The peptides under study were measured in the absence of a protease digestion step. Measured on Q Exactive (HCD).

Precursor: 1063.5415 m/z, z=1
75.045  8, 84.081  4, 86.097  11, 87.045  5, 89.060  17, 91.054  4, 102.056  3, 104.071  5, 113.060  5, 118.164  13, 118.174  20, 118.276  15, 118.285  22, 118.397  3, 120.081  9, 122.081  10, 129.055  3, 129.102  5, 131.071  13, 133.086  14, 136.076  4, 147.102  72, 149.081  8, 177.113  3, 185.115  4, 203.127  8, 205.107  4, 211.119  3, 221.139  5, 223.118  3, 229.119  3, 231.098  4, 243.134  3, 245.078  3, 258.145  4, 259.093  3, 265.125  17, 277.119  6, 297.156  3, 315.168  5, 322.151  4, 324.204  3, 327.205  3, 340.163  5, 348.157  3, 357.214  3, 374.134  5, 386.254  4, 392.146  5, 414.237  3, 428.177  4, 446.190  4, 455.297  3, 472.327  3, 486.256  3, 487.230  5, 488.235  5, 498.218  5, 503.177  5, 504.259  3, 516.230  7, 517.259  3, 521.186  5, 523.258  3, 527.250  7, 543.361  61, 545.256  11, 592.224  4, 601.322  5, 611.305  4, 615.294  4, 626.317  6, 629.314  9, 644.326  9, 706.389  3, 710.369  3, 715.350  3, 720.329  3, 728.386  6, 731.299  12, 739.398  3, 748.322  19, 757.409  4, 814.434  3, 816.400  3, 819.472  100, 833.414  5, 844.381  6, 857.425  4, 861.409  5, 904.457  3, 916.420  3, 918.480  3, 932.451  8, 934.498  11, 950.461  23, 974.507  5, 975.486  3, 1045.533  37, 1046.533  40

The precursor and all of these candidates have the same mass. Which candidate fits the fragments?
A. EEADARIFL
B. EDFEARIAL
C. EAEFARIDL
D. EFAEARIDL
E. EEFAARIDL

Option B: EDFEARIAL.

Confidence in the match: 0.99
Assigned peaks: immonium L/I (86.10), a1+ (102.06), immonium F (120.08), b2+ (245.08), int. FEA (348.16), b3+ (392.15), y4-NH3+ (455.30), y4+ (472.33), b4-H2O+ (503.18), int. FEAR (504.26), b4+ (521.19), y5+ (543.36), b5+ (592.22), a6+ (720.33), b6-NH3+ (731.30), b6+ (748.32), y7+ (819.47), a7+ (833.41), b7-NH3+ (844.38), b7+ (861.41), a8+ (904.46), b8+ (932.45), y8+ (934.50), p-H2O+ (1045.53), p-NH3+ (1046.53)